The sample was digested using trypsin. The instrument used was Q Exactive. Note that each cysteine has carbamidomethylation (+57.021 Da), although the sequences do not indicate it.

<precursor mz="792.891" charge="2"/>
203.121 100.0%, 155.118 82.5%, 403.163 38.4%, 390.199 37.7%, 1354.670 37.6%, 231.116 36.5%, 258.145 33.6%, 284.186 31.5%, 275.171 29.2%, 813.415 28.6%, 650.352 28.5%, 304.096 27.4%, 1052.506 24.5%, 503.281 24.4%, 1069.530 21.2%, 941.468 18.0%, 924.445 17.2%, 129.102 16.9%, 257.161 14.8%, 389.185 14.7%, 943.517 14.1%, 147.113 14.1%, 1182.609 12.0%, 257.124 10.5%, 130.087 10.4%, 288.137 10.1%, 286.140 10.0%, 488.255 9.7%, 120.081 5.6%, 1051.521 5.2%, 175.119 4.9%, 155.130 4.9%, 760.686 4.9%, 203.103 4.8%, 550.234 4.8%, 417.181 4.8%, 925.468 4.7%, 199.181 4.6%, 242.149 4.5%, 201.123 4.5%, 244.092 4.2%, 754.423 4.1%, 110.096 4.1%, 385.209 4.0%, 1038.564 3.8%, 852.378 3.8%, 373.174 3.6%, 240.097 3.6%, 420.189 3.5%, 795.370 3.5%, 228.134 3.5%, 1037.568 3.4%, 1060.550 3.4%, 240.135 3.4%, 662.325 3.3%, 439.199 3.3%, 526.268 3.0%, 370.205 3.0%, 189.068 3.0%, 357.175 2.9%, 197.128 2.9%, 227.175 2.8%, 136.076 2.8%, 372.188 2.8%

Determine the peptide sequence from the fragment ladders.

With m/z 792.891 and charge 2+, the precursor has a neutral mass of 1583.767 Da.

y series, C-terminal end first, starting from the mass of water plus a proton (19.018):
y1 147.113: +128.095 = K
y2 275.171: +128.058 = Q
y3 390.199: +115.028 = D
y4 503.281: +113.082 = L/I
y5 650.352: +147.071 = F
y6 813.415: +163.063 = Y
y7 941.468: +128.053 = Q
y8 1069.530: +128.062 = Q
y9 1182.609: +113.079 = L/I
y11 1354.670: +172.061 = a gap that could be D + G
Subtracting the last y ion from MH+: 230.10 = a gap that could be E + T, or M + V

For the b series, read from the N-terminus and start from a proton (1.007):
b2 231.116: +230.109 = a gap that could be E + T, or M + V
b3 288.137: +57.021 = G
b4 403.163: +115.026 = D

Partial sequence: <gap 230.109>GDLQQYFLDQK. L = Leu or Ile.

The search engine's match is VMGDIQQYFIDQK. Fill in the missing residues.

230.109: VM, 230.109 by calculation
The peptide's calculated mass is 1583.765 Da.

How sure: firm
Fragment assignments: {"147.113": "y1", "275.171": "y2", "390.199": "y3", "503.281": "y4", "650.352": "y5", "813.415": "y6", "941.468": "y7", "1069.530": "y8", "1182.609": "y9", "1354.670": "y11", "231.116": "b2", "288.137": "b3", "403.163": "b4", "129.102": "y1-H2O", "130.087": "y1-NH3", "257.161": "y2-H2O", "258.145": "y2-NH3", "372.188": "y3-H2O", "373.174": "y3-NH3", "924.445": "y7-NH3", "1051.521": "y8-H2O", "1052.506": "y8-NH3", "526.268": "y8-H2O²⁺", "203.121": "a2", "189.068": "internal MG", "242.149": "internal IQ", "244.092": "internal DQ", "257.124": "internal QQ", "286.140": "internal GDI", "304.096": "internal MGD", "357.175": "internal DIQ", "370.205": "internal IQQ", "417.181": "internal MGDI", "420.189": "internal QQY", "439.199": "internal QYF", "120.081": "immonium F", "136.076": "immonium Y"}